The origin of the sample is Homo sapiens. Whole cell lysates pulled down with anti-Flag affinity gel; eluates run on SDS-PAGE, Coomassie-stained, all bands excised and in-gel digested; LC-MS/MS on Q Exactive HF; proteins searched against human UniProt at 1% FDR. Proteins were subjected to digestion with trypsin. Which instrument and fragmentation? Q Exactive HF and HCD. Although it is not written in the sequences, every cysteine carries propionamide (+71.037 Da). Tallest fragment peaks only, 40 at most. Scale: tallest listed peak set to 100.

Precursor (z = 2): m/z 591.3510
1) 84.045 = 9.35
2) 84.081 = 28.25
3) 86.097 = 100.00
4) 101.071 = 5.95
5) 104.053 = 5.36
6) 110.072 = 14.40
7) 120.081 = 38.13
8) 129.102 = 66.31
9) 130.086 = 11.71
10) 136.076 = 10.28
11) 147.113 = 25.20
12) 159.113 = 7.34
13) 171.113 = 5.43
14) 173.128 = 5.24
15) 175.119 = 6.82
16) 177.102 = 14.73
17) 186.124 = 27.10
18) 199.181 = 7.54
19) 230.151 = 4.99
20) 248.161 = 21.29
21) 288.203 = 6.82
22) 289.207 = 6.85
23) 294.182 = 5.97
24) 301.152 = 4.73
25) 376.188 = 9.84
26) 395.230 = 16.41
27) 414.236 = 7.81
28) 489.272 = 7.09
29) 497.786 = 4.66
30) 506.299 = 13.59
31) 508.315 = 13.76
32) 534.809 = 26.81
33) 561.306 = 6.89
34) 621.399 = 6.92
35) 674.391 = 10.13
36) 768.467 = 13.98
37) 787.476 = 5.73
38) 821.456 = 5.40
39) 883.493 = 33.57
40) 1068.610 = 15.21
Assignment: IGKDFILFTK 0.99
Formula: C58H92N12O14; Theoretical neutral mass: 1180.6856 Da; Precursor error: +1.6 ppm; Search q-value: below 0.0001; Neutral mass: 1180.687 Da; Order taken from the database: none
Fragment annotation: 84.081 (imm(K-NH3)), 86.097 (imm(L/I)), 120.081 (imm(F)), 129.102 (y1-H2O), 130.086 (y1-NH3), 147.113 (y1), 171.113 (b2), 186.124 (int. GK), 230.151 (y2-H2O), 248.161 (y2), 301.152 (int. GKD), 376.188 (int. DFI), 395.230 (y3), 414.236 (b4), 489.272 (int. DFIL), 497.786 (y8-NH3(2+)), 506.299 (y8(2+)), 508.315 (y4), 534.809 (y9(2+)), 561.306 (b5), 621.399 (y5), 674.391 (b6), 768.467 (y6), 787.476 (b7), 883.493 (y7), 1068.610 (y9)